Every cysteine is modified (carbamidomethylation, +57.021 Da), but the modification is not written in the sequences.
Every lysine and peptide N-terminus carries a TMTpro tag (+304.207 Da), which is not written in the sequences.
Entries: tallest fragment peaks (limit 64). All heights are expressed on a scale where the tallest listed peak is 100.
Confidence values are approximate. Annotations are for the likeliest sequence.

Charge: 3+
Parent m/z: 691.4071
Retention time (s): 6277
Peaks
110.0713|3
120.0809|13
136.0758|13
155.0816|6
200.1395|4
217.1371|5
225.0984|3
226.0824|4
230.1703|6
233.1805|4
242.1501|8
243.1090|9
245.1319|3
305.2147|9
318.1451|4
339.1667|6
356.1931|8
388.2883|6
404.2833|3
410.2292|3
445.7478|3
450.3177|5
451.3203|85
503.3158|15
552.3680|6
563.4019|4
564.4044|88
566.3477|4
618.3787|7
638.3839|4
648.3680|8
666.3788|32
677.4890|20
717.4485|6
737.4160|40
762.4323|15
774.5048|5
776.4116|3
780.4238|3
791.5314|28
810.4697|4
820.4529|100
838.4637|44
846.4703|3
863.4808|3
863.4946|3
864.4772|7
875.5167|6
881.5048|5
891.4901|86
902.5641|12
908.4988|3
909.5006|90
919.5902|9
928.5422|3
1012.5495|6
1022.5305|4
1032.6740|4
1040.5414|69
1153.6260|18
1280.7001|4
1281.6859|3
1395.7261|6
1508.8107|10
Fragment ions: Imm-Y (136.0758) | int ML-CO (217.1371) | int LQ (242.1501) | int QN (243.1090) | int ML (245.1319) | intact tag (305.2147) | int LQN (356.1931) | y1 (451.3203) | b2 (503.3158) | y2 (564.4044) | a3 (638.3839) | b3-H2O (648.3680) | b3 (666.3788) | y3 (677.4890) | b4 (737.4160) | y4-NH3 (774.5048) | y4 (791.5314) | a5 (810.4697) | b5-H2O (820.4529) | b5 (838.4637) | a6 (881.5048) | b6-H2O (891.4901) | y5-NH3 (902.5641) | b6 (909.5006) | y5 (919.5902) | a7 (1012.5495) | b7-H2O (1022.5305) | y6 (1032.6740) | b7 (1040.5414) | b8 (1153.6260) | b9 (1281.6859) | b10 (1395.7261) | b11 (1508.8107)
Proposed peptide: PTYATAMLQNLLK (confident)
PTMs: only the fixed ones
Formula: C82[13C]14H160N18[15N]4O25S
Calculated monoisotopic mass: 2071.1997 Da
Mass error: -0.1 ppm
Cleavages seen: 11 of 12
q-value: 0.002
Observed mass: 2071.199 Da
Order not fixed by the main ion series: P1-T2

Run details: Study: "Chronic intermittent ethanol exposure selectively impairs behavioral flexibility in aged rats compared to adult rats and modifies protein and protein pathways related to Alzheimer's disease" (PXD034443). The sample analysed here came from Rattus norvegicus. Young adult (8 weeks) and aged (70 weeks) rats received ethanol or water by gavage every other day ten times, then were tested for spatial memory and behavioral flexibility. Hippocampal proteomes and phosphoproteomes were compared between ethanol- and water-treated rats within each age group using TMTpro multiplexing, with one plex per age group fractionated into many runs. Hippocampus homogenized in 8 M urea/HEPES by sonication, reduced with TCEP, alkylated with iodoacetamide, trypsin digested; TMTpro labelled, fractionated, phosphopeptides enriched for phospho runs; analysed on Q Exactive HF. Sample details: material: hippocampus; time: young adult (8 weeks old at start); tmt mix: ethanol gavage and water gavage rats; fraction: 2. Digestion enzyme: trypsin. Acquired on Q Exactive HF.